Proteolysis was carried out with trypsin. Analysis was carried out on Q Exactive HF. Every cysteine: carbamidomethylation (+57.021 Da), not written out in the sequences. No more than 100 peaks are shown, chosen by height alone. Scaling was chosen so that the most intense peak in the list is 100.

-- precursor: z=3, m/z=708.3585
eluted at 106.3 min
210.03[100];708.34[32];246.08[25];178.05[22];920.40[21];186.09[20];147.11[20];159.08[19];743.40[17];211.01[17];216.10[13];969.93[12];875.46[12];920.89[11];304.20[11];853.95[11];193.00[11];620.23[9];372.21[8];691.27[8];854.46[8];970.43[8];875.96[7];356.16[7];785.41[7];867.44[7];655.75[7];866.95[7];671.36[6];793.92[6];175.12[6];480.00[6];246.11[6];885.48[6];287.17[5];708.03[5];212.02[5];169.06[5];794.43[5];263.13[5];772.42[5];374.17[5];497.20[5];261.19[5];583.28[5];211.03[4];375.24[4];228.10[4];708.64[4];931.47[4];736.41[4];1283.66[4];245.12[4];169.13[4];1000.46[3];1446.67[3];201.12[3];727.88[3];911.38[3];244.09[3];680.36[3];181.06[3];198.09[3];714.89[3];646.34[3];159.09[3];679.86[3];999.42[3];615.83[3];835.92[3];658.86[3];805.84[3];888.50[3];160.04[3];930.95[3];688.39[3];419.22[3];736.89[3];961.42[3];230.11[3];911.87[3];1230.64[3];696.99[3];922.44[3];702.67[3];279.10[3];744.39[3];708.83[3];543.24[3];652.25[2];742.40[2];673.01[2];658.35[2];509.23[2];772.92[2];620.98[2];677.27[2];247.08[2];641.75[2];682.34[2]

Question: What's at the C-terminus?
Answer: That is lysine (K).

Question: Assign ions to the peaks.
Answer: 147.11: y(1); 159.08: b(2); 228.10: b(3)-H2O; 246.11: b(3); 287.17: y(2)-NH3; 304.20: y(2); 356.16: b(4)-H2O; 374.17: b(4); 419.22: y(3); 615.83: y(11)²⁺; 652.25: b(6); 671.36: y(6)-NH3; 679.86: y(12)²⁺; 680.36: y(12)²⁺ isotope; 688.39: y(6); 702.67: parent-NH3³⁺; 727.88: y(13)-NH3²⁺; 736.41: y(13)²⁺; 785.41: y(14)-NH3²⁺; 793.92: y(14)²⁺; 794.43: y(14)²⁺ isotope; 866.95: y(15)-NH3²⁺; 867.44: y(15)-NH3²⁺ isotope; 875.46: y(15)²⁺; 875.96: y(15)²⁺ isotope; 930.95: y(16)-NH3²⁺; 1230.64: y(11)

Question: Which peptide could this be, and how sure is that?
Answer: TGSQYDIQDAIDKGLVDR(+0.98)K
Probability correct: 0.90
Could also be: none found

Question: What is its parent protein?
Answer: Desmoplakin (DSP, P15924), residues 2524 to 2542.